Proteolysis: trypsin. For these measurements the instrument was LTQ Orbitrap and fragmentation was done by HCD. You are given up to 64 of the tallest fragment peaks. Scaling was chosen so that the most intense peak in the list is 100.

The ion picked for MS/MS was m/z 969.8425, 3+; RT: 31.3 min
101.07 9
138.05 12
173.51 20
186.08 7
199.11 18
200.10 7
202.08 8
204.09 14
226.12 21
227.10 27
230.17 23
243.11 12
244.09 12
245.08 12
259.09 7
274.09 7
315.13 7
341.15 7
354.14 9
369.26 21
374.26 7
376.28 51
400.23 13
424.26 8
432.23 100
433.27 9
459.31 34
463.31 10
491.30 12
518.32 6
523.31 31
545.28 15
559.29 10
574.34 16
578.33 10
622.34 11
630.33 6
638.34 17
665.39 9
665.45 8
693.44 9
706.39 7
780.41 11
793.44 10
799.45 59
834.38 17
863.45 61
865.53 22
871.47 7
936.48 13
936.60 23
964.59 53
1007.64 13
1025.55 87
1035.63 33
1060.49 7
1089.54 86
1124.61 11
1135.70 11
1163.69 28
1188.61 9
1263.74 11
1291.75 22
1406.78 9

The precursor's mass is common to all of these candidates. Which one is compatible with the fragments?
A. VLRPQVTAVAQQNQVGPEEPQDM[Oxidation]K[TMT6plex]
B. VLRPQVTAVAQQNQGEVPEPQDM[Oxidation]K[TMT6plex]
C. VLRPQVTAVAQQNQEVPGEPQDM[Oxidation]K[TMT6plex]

Pick B, VLRPQVTAVAQQNQGEVPEPQDM[Oxidation]K[TMT6plex].

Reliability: 99%
Peak labels: 101.07 Imm-Q; 199.11 internal PE-CO; 200.10 internal AQ; 226.12 internal PQ; 227.10 internal PE; 230.17 tag ion; 243.11 internal QN; 244.09 internal QD; 315.13 internal QGE; 341.15 internal PQD; 369.26 b3; 376.28 y1; 400.23 y5-CH4SO^2+; 424.26 b8-H2O^2+; 432.23 y5^2+; 433.27 b8^2+; 459.31 y2-CH4SO; 518.32 b10^2+; 523.31 y2; 545.28 y7^2+; 574.34 y3-CH4SO; 638.34 y3; 665.45 a6; 693.44 b6; 799.45 y5-CH4SO; 863.45 y5; 865.53 b8; 936.60 a9; 964.59 b9; 1007.64 a10; 1025.55 y7-CH4SO; 1035.63 b10; 1089.54 y7; 1124.61 y8-CH4SO; 1135.70 a11; 1163.69 b11; 1188.61 y8; 1263.74 a12; 1291.75 b12